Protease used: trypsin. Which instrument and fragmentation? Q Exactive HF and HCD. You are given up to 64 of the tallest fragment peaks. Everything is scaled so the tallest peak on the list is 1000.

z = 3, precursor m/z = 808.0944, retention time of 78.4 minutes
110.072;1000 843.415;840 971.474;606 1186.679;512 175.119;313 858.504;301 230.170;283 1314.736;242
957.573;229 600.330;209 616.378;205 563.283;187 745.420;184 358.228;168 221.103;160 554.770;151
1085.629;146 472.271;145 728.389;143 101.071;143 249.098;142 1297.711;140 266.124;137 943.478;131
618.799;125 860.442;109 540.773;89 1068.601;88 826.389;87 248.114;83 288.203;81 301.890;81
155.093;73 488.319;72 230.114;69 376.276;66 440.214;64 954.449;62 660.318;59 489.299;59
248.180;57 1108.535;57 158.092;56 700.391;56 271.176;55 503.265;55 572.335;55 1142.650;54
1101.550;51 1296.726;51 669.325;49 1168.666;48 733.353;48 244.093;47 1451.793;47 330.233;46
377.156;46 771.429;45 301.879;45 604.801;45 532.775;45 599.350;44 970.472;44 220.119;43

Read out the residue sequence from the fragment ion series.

Precursor record: m/z 808.0944 | charge 3+ | neutral mass 2421.261 Da.

y series, reading in from the C-terminus, initial value water plus a proton (19.018):
y1 175.119: +156.101 = R
y2 288.203: +113.084 = L/I
y4 488.319: +200.116 = possibly L/I + S, or T + V (order not shown)
y5 616.378: +128.059 = Q
y6 745.420: +129.042 = E
y7 858.504: +113.084 = L/I
y8 957.573: +99.069 = V
y9 1085.629: +128.056 = Q
y10 1186.679: +101.050 = T
y11 1314.736: +128.057 = Q
y12 1451.793: +137.057 = H
What remains between the final y ion and the whole peptide (MH+)? 970.48 = a gap (residues unknown)

b-ion ladder, read starting at the N-terminus, from a single proton (1.007):
b1 358.228: +357.221 = Q with the terminal +229.16
b2 472.271: +114.043 = N
b3 600.330: +128.059 = Q
b4 728.389: +128.059 = Q
b5 843.415: +115.026 = D
b6 971.474: +128.059 = Q
b7 1108.535: +137.061 = H

Result: (tmt)-QNQQDQHQTQVLEQ<gap 200.116>LR, incomplete where a mass is shown. Read L as L or I.

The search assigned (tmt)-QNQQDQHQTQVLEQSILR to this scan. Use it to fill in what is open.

SI weighs 200.116, for the gap of 200.116.
The whole peptide comes to 2421.256 Da, against 2421.261 measured.

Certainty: confident, 99%
Annotated peaks:
ion	m/z
y1	175.119
y2	288.203
y4	488.319
y5	616.378
y6	745.420
y7	858.504
y8	957.573
y9	1085.629
y10	1186.679
y11	1314.736
y12	1451.793
b1	358.228
b2	472.271
b3	600.330
b4	728.389
b5	843.415
b6	971.474
b7	1108.535
b7^2+	554.770
b8^2+	618.799
b9^2+	669.325
b10^2+	733.353
y1-17	158.092
y2-17	271.176
y5-17	599.350
y9-17	1068.601
y10-18	1168.666
y11-18	1296.726
y11-17	1297.711
b5-17	826.389
b6-17	954.449
b9-18^2+	660.318
a1	330.233
a3	572.335
a4	700.391
a6	943.478
internal QT	230.114
internal QD	244.093
internal QH	266.124
imm. Q	101.071
imm. H	110.072
tag ion	230.170